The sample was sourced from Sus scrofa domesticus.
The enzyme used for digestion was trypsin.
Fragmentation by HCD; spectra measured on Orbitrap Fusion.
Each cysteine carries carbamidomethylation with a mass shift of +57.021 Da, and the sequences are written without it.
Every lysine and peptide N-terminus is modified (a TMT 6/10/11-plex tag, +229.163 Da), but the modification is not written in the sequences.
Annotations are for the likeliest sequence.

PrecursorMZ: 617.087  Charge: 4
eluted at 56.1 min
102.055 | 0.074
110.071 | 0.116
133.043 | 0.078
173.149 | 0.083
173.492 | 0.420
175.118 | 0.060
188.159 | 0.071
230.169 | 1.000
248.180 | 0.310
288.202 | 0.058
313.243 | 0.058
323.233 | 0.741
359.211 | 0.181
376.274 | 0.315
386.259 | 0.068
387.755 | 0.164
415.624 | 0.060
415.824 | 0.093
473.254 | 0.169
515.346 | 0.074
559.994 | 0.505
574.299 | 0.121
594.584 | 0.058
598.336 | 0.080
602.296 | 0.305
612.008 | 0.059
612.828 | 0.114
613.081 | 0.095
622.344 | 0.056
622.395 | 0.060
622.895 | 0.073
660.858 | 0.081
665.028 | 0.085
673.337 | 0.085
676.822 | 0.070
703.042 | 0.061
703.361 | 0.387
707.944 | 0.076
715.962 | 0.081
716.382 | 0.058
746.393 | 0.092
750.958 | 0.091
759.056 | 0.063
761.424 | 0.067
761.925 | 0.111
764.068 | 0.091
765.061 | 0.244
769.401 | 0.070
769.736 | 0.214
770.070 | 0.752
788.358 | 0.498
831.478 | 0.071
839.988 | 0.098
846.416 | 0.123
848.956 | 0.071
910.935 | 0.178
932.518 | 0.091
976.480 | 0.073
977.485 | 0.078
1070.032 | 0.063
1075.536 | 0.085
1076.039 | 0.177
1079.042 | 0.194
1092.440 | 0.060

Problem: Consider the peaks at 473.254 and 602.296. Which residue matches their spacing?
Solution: The spacing comes out at 129.042. That corresponds to glutamate (E), residue mass 129.043.

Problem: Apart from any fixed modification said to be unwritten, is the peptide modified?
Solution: No modification to report.

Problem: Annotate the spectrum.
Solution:
ion	m/z
y_1+ +K	376.274
y_3++ +LR	323.233
y_4++ +E	387.755
y_8++	715.962
y_10+++ +CS	559.994
y_11+++ +D	598.336
y_12++ +A	932.518
y_13+++ +E	665.028
y_14+++ +N	703.042
b_1+ +E	359.211
b_2+ +N	473.254
b_3+ +E	602.296
b_4+ +A	673.337
b_5+ +D	788.358
b_8+ +CSG	1092.440
b_11++ +LKE	846.416
b_12++ +E	910.935
y_2-NH3+	515.346
y_6-NH3++	622.395
y_9-NH3++	750.958
a_3+	574.299
p-NH3++++	612.828
imm. E	102.055
imm. C(cam)	133.043
intact tag	230.169
p-NH3++++ M+1	613.081
y_6-NH3++ M+1	622.895

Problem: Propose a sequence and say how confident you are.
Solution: ENEADCSGLKEELRK [99%]

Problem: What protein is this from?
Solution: Glutathione S-transferase omega-1 (GSTO1, Q9N1F5), residues 134 to 148; the same sequence is also encoded elsewhere (other genes: 2).

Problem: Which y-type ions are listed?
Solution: y1, y3, y4, y8, y10, y11, y12, y13 and y14.

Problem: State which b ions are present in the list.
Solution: b1, b2, b3, b4, b5, b8, b11 and b12.

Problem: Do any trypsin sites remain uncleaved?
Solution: The sequence shows 2: after K10 and R14.